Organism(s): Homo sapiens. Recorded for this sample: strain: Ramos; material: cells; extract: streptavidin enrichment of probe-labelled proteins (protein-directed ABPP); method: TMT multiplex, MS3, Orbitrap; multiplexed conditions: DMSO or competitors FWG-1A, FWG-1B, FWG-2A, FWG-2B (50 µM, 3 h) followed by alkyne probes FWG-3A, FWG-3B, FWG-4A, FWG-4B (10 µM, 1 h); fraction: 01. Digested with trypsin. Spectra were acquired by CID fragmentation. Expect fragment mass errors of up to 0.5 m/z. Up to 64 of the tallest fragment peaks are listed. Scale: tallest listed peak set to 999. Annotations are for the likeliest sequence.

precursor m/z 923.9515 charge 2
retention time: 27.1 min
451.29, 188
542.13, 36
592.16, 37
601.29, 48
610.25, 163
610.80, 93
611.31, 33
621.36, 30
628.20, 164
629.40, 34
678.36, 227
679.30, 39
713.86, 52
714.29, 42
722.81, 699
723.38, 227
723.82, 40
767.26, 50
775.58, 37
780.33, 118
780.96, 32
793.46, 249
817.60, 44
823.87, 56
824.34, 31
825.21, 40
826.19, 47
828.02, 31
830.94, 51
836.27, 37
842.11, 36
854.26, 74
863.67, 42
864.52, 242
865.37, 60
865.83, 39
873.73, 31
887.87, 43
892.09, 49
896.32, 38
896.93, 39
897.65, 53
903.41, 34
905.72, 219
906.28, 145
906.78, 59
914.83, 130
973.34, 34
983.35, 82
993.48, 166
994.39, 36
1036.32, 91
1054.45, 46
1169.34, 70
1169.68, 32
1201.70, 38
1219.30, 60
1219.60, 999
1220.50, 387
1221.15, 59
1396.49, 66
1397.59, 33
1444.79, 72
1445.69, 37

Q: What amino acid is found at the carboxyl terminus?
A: It is lysine (K).

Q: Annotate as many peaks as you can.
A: 451.29 y1 +K[+304.2071], 621.36 y3 +GL, 678.36 y4 +G, 793.46 y5 +D, 864.52 y6 +A, 993.48 y7 +E, 1219.60 y9 +PE, 610.80 y9^2, 1444.79 y11 +PQ, 722.81 y11^2, 780.33 y12^2 +D, 823.87 y13^2 +S, 628.20 b6, 854.26 b8 +PE, 983.35 b9 +E, 1054.45 b10 +A, 1169.34 b11 +D, 1396.49 b14 +GGL, 836.27 b8-H2O, 1036.32 b10-H2O, 914.83 precursor-H2O^2, 629.40 b6 13C, 679.30 y4 13C, 865.37 y6 13C, 994.39 y7 13C, 1220.50 y9 13C, 1397.59 b14 13C, 1445.69 y11 13C

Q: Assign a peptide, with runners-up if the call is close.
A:
  EASDPQPEEADGGLK[+304.2071]	99%

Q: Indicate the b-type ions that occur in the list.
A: b6, b8, b9, b10, b11 and b14.

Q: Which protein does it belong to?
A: F-actin-capping protein subunit alpha-1 (CAPZA1, P52907), residues 104 to 118.